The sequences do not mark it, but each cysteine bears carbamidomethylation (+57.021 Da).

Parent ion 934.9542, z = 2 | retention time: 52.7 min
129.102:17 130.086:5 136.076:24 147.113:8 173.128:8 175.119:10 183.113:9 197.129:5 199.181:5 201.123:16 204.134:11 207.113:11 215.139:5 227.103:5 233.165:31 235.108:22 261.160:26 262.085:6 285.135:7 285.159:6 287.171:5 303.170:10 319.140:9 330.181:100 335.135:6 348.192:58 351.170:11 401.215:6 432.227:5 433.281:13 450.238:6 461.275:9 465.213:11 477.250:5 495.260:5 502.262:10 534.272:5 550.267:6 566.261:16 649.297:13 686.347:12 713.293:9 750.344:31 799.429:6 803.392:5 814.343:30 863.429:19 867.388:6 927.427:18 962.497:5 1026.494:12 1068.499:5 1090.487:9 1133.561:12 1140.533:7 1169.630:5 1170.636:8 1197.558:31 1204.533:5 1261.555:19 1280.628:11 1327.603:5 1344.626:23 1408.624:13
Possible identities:
1. LSFLFGNYITM(+15.99)TNM(+15.99)GK (confidence 0.99)
Calculated mass: 1867.8848 Da | Bonds covered: 14 of 15 | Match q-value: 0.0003 | Protein match: PDZ domain-containing protein (Cst_c07760, L7VIA5) | Position in protein: 117-132 | Species: Thermoclostridium stercorarium | Observed mass: 1867.894 Da | Residues whose order the peaks leave open: L1-S2
What each peak is: 129.10 (y1-H2O+); 130.09 (y1-NH3+); 136.08 (immonium Y); 147.11 (y1+); 173.13 (a2+); 183.11 (b2-H2O+); 197.13 (int IT-H2O); 201.12 (b2+); 204.13 (y2+); 207.11 (int SF-CO); 215.14 (int IT); 233.17 (int FL-CO); 235.11 (int SF); 261.16 (int FL); 262.09 (int NM(+15.99)); 287.17 (y3-CH4SO+); 319.14 (int FGN); 330.18 (b3-H2O+); 335.14 (int GNY); 348.19 (b3+); 351.17 (y3+); 401.22 (y4-CH4SO+); 432.23 (int LFGN); 433.28 (a4+); 461.28 (b4+); 465.21 (y4+); 495.26 (int SFLF); 502.26 (y5-CH4SO+); 566.26 (y5+); 649.30 (y6-CH4SO+); 713.29 (y6+); 750.34 (y7-CH4SO+); 814.34 (y7+); 863.43 (y8-CH4SO+); 927.43 (y8+); 1026.49 (y9-CH4SO+); 1090.49 (y9+); 1140.53 (y10-CH4SO+); 1197.56 (y11-CH4SO+); 1204.53 (y10+); 1261.56 (y11+); 1344.63 (y12-CH4SO+); 1408.62 (y12+)

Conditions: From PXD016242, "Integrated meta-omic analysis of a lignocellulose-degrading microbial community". The peptides come from proteins digested with trypsin. Instrument: Q Exactive (fragmentation by HCD).